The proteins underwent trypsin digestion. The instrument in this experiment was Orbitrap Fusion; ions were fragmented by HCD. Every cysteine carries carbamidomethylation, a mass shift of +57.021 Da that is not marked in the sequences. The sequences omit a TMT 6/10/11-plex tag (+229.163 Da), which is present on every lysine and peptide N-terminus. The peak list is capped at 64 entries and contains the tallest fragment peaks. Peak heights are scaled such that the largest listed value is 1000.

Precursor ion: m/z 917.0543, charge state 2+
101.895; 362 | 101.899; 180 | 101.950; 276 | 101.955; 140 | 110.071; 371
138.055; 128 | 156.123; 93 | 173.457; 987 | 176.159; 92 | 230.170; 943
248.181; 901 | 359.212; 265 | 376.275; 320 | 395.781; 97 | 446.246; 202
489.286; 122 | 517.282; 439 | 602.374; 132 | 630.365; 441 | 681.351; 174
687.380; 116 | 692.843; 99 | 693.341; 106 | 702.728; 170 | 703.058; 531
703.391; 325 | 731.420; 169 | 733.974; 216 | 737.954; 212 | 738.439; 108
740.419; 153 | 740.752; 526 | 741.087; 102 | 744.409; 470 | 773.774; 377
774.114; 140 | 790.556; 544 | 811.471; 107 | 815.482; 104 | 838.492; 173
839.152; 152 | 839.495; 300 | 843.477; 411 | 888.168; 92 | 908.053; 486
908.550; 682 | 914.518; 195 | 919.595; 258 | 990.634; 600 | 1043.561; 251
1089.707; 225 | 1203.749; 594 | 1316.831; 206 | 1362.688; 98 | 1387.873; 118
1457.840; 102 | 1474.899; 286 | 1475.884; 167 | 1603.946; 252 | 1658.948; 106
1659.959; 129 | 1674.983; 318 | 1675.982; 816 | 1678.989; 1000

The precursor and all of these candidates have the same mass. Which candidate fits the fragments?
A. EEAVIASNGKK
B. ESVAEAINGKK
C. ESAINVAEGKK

Final answer: C, ESAINVAEGKK. How many b and y ions does each candidate match? 7 for A, 9 for B and 20 for C.

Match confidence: confident
Fragment assignments:
230.170 tag ion
908.550 prec-NH3^2
990.634 y5
1203.749 y7
790.556 y3
908.053 prec-H2O^2
744.409 b5
630.365 b4
517.282 b3
843.477 b6
376.275 y1
1474.899 y10
359.212 b1
919.595 y4
1043.561 b8
1089.707 y6
737.954 y10^2
1316.831 y8
446.246 b2
914.518 b7
602.374 y7^2
489.286 a3
1387.873 y9
815.482 a6
1457.840 b10